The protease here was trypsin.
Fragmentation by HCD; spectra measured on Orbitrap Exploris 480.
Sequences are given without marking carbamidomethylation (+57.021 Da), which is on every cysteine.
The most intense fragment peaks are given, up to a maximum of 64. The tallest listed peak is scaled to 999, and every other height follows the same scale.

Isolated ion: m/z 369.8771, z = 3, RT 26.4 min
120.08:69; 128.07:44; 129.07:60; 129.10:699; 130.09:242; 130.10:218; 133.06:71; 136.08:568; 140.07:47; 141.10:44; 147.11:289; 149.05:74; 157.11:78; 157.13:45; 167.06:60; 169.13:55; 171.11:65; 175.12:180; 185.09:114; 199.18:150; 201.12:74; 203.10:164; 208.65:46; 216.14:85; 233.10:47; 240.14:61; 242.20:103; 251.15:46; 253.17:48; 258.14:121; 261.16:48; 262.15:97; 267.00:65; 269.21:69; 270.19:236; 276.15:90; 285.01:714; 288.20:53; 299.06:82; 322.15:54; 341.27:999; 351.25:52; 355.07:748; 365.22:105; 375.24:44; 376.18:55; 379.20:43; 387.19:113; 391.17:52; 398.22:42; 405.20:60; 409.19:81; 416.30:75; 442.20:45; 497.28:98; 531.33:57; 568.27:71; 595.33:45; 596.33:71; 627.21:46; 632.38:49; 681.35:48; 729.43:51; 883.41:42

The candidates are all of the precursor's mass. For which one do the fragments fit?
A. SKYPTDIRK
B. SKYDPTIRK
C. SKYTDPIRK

A, namely SKYPTDIRK.

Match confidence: 99%
Peak identities: 147.11 is y1; 416.30 is y3; 208.65 is y3^2; 531.33 is y4; 632.38 is y5; 729.43 is y6; 365.22 is y6^2; 216.14 is b2; 379.20 is b3; 129.10 is y1-H2O; 130.09 is y1-NH3; 136.08 is Imm-Y